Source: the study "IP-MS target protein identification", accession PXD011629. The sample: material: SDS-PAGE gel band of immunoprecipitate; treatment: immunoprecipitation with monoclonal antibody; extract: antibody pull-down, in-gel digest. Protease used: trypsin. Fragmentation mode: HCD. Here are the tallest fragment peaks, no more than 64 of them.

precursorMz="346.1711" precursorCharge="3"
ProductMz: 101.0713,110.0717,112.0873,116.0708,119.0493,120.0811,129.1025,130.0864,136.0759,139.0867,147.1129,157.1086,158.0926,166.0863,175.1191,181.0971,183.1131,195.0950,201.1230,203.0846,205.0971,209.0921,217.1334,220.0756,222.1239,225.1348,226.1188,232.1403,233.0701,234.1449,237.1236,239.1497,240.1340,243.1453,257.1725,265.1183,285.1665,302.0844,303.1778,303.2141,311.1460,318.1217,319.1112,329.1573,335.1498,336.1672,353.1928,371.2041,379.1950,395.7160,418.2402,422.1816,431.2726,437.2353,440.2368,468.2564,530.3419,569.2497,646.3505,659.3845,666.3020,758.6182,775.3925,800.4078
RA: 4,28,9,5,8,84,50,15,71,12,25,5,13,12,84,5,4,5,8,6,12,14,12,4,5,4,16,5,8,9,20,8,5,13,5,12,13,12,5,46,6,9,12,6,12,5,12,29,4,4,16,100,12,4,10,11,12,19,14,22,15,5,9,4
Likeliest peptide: NKQPFSC(cam)R (secure, 98%)
Mods: carbamidomethylation on C7; Chemical formula: C43H69N15O13S; Precursor mass error: -0.5 ppm; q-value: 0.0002; Protein: Very long chain fatty acid elongase 5 (ELOVL5, Q9NYP7); Neutral mass: 1035.491 Da
Annotated peaks: 422.1816 -> y3; 120.0811 -> F immonium; 175.1191 -> y1; 371.2041 -> b3; 569.2497 -> y4; 226.1188 -> b2-NH3; 666.3020 -> y5; 158.0926 -> y1-NH3; 243.1453 -> b2; 335.1498 -> y2; 353.1928 -> b3-H2O; 468.2564 -> b4; 112.0873 -> R-NH3 immonium; 318.1217 -> y2-NH3; 157.1086 -> y1-H2O; 225.1348 -> b2-H2O; 101.0713 -> Q immonium